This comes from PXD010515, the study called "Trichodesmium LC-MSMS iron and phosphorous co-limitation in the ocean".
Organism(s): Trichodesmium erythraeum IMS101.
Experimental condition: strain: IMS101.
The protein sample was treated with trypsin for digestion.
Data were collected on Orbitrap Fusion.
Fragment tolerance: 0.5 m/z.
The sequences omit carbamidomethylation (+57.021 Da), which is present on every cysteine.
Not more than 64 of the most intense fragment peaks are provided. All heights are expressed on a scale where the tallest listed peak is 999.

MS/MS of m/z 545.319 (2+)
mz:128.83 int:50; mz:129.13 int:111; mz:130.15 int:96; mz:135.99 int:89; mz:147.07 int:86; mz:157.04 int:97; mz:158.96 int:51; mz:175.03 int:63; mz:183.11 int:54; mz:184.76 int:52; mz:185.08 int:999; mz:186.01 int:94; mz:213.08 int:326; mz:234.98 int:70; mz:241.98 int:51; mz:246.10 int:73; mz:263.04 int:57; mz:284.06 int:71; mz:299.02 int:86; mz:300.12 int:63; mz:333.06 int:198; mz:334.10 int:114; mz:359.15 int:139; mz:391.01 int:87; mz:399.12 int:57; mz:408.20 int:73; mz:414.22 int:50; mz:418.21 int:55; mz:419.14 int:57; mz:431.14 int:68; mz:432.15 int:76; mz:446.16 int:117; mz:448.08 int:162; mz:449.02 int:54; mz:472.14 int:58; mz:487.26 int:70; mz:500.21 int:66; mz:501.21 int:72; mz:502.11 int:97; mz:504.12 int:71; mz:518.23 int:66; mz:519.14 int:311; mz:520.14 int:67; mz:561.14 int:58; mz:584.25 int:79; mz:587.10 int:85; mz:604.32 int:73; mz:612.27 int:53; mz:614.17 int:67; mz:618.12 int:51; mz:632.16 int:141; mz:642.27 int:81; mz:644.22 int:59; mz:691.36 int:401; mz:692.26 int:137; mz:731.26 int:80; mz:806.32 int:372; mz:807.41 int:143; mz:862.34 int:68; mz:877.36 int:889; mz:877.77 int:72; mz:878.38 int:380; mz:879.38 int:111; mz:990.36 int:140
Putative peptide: VLADFGQIVK
Confidence: 0.99
Close rivals: none found
Modified residues: none; Molecular formula: C51H84N12O14; Matched intensity: 48%; Bonds covered: 8 of 9; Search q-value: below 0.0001; Protein match: Glycine--tRNA ligase beta subunit (glyS, Q10WA6); Observed mass: 1088.623 Da; Residues whose order the peaks leave open: F5-G6
Ions assigned:
ion	m/z
y1	147.07
a2	185.08
b2	213.08
y2	246.10
b3	284.06
y3	359.15
b4	399.12
y4	487.26
a5	518.23
y6	691.36
y6 isotope	692.26
b7	731.26
y7	806.32
y7 isotope	807.41
y8	877.36
y9	990.36